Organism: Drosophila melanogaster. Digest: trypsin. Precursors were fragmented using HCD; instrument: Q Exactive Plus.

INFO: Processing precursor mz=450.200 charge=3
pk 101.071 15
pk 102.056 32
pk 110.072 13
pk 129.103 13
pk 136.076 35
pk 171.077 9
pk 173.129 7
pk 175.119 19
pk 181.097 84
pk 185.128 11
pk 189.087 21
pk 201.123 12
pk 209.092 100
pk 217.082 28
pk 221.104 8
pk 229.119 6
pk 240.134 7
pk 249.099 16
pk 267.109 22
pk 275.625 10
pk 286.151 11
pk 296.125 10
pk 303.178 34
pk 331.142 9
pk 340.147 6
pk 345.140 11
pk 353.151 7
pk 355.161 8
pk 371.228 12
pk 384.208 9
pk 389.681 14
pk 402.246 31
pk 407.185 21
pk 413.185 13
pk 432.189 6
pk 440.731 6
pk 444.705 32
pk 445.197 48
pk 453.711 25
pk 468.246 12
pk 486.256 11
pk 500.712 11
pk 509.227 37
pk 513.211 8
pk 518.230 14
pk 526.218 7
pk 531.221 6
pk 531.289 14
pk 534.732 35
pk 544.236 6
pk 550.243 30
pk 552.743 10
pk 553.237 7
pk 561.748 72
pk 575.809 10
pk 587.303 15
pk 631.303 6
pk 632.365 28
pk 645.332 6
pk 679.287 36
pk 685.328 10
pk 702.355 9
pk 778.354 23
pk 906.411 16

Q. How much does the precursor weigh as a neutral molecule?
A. 1347.578 Da = 3 × (m/z − 1.00728).

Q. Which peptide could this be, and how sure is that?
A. EPSEQVEHC(+125.05)R(+10.01)
Est. probability: 99%

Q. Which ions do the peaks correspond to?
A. 185.128 (y_1) | 413.185 (y_2) | 550.243 (y_3) | 275.625 (y_3^2) | 679.287 (y_4) | 340.147 (y_4^2) | 778.354 (y_5) | 389.681 (y_5^2) | 906.411 (y_6) | 453.711 (y_6^2) | 518.230 (y_7^2) | 561.748 (y_8^2) | 407.185 (y_9^3) | 267.109 (y_3-17^2) | 331.142 (y_4-18^2) | 444.705 (y_6-18^2) | 445.197 (y_6-17^2) | 509.227 (y_7-18^2) | 552.743 (y_8-18^2) | 553.237 (y_8-17^2) | 209.092 (b_2-18) | 296.125 (b_3-18) | 102.056 (a_1) | 189.087 (int(SE-28)) | 201.123 (int(VE-28)) | 217.082 (int(SE)) | 229.119 (int(VE)) | 345.140 (int(SEQ)) | 101.071 (imm. Q) | 110.072 (imm. H)